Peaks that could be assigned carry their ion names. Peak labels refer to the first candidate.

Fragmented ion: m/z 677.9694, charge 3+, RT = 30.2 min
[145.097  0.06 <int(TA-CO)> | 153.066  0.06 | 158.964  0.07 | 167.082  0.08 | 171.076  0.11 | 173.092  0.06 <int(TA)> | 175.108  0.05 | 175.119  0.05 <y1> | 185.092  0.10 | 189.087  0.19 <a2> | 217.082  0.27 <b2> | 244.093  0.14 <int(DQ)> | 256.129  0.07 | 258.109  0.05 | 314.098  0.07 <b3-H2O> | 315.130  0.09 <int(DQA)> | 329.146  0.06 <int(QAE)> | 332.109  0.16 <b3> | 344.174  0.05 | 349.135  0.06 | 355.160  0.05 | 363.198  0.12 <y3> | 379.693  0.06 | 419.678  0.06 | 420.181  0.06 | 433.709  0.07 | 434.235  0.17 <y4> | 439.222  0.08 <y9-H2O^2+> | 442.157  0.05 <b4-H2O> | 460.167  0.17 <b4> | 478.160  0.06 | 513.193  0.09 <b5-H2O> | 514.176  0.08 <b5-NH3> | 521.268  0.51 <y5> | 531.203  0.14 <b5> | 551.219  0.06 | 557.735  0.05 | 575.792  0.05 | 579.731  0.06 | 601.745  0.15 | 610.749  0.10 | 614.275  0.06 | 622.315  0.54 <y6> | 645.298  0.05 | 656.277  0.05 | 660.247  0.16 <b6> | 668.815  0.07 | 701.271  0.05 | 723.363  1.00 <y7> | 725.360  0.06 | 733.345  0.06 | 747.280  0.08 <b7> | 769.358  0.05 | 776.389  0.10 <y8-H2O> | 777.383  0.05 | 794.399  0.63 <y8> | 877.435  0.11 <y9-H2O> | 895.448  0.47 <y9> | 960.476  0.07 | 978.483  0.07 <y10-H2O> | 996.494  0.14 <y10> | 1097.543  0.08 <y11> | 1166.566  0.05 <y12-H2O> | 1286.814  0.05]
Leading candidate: TDDQAESTSTTTATTSATSR
Probability: 0.99
Chemical formula: C77H130N24O40
Mass error: -0.6 ppm
Share of listed intensity explained: 73%
Cleavages seen: 16 of 19
Neutral mass: 2030.886 Da
Stretches of unproven order: T1-D2, T8-S9, T18-S19

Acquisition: Cleavage enzyme: trypsin. Instrument = Q Exactive HF.